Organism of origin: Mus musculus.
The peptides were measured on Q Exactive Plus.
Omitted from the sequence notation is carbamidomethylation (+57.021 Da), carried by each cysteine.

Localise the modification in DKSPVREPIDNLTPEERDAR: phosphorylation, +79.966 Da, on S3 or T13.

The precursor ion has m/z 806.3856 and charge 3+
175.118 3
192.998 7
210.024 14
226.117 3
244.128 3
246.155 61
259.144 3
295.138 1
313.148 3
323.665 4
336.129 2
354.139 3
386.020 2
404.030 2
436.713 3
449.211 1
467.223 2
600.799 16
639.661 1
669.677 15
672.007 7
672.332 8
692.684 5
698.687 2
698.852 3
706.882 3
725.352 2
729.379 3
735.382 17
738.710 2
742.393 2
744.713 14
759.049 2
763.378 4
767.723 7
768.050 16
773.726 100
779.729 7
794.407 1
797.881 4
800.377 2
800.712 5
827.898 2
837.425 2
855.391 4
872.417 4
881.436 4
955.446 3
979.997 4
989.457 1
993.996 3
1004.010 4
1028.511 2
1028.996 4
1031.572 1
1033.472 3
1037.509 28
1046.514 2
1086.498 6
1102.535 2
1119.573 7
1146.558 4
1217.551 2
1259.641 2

S3 is the site: DKS[Phospho]PVREPIDNLTPEERDAR. Fits S3, not T13: y10++ at 600.799, y17++ at 1004.010 and b10+ at 1217.551.

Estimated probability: 0.99
Explained peaks:
- y1+ +R, 175.118
- y2+ +A, 246.155
- y4++ +RD, 259.144
- y5++ +E, 323.665
- y7+ +PE, 872.417
- y7++, 436.713
- y10++ +NLT, 600.799
- y14++, 827.898
- y17++ +PVR, 1004.010
- y17+++, 669.677
- y18+++ +S[Phospho], 725.352
- y19+++ +K, 768.050
- b2+ +DK, 244.128
- b10+, 1217.551
- b18++, 1086.498
- y7-NH3+, 855.391
- y8-H2O+, 955.446
- b2-H2O+, 226.117
- b3-H3PO4+, 313.148
- b7-H3PO4+, 794.407
- b10-H3PO4+, 1119.573
- b15-H3PO4++, 837.425
- b17-H3PO4++, 979.997
- b18-H3PO4++, 1037.509
- precursor-H3PO4+++, 773.726
- precursor-H2O+++, 800.377
- precursor-NH3+++, 800.712